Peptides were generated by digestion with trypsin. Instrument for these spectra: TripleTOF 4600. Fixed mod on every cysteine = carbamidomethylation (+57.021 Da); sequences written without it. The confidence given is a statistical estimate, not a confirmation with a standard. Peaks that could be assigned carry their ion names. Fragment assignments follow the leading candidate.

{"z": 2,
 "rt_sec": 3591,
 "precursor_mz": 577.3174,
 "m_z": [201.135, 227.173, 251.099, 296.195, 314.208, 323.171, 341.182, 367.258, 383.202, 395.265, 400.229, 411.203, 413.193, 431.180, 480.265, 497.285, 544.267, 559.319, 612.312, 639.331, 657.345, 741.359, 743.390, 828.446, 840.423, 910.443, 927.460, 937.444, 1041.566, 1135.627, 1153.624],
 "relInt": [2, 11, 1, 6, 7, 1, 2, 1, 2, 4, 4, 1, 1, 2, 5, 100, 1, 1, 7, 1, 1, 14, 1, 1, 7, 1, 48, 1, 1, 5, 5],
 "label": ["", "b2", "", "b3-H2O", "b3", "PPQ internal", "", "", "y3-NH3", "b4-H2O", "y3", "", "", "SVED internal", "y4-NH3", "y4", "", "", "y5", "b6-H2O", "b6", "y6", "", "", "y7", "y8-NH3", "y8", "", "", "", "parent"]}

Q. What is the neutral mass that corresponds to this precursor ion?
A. 1152.620 Da, i.e. (m/z − 1.00728) × 2.

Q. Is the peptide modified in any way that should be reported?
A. No, none.

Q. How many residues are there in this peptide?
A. Peptide length = 10 residues.

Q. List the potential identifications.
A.
  ILSVEDPPQR (99%)